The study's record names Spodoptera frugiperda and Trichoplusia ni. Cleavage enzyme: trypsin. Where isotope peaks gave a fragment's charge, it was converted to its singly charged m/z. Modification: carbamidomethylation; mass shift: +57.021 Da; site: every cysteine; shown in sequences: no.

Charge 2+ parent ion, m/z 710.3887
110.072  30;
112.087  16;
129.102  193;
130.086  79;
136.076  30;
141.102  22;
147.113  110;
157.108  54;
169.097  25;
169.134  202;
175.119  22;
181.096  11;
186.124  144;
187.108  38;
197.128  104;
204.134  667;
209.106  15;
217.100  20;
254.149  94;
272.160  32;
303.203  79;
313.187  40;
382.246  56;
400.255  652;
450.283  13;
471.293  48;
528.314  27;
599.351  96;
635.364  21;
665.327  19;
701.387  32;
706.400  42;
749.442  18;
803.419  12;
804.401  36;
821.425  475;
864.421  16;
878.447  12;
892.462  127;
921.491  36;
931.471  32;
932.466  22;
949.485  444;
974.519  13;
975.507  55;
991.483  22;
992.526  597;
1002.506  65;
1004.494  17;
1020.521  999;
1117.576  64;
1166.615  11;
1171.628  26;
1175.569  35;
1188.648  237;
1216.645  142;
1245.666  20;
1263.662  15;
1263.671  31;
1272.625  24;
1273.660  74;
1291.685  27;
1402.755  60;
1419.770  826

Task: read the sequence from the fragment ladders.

The precursor's neutral mass is 1418.763 Da, given m/z 710.3887 and charge 2+.

y-ion ladder, read starting at the C-terminus, from H2O plus a proton (19.018):
y1 147.113: +128.095 = K
y2 204.134: +57.021 = G
y3 303.203: +99.069 = V
y4 400.255: +97.052 = P
y5 471.293: +71.038 = A
y6 528.314: +57.021 = G
y7 599.351: +71.037 = A
y 1166.615: +567.264 = a gap, not read here
y 1263.671: +97.056 = P
Between the last y ion and the whole peptide (MH+): 156.10 = R

For the b series, read from the N-terminus and start from a proton (1.007):
b 450.283: +449.276 = a gap, not read here
b 635.364: +185.081 = a gap that fits A + N, or G + Q (order open)
b 706.400: +71.036 = A
b 821.425: +115.025 = D
b 892.462: +71.037 = A
b 949.485: +57.023 = G
b 1020.521: +71.036 = A
b 1117.576: +97.055 = P
b 1216.645: +99.069 = V
b 1273.660: +57.015 = G
Subtract the last b ion from the whole peptide (MH+, less water): 128.10 = K

Joining the ladders at b 450.283 and y 1166.615: 196.12 = a gap that fits P + V (order open)

Partial sequence: RP(196.12 Da)(185.081 Da)ADAGAPVGK.

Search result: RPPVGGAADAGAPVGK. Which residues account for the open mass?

- PV: calculated 196.121, observed 196.12
- GGA: calculated 185.080, observed 185.081
The whole peptide comes to 1418.763 Da, against 1418.763 measured.

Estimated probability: 0.99
Labelled peaks: b(12) 1020.52 | precursor 1419.77 | y(2) 204.13 | y(4) 400.26 | a(12) 992.53 | b(9) 821.43 | b(11) 949.49 | a(14) 1188.65 | int. PV-CO 169.13 | y(1)-H2O 129.10 | y(2)-H2O 186.12 | b(14) 1216.65 | b(10) 892.46 | y(1) 147.11 | int. PV 197.13 | y(7) 599.35 | int. PVG 254.15 | y(1)-NH3 130.09 | y(3) 303.20 | b(15) 1273.66 | b(12)-H2O 1002.51 | b(13) 1117.58 | y(4)-H2O 382.25 | y(5) 471.29 | b(8) 706.40 | y(2)-NH3 187.11 | b(9)-NH3 804.40 | a(11) 921.49 | b(11)-H2O 931.47 | precursor-H2O++ 701.39 | y(15) 1263.67 | y(6) 528.31 | int. AP 169.10 | int. AP-CO 141.10 | b(11)-NH3 932.47 | b(7) 635.36 | y(15)-H2O 1245.67 | imm(R-NH3) 112.09 | b(4) 450.28 | b(9)-H2O 803.42 | y(14) 1166.62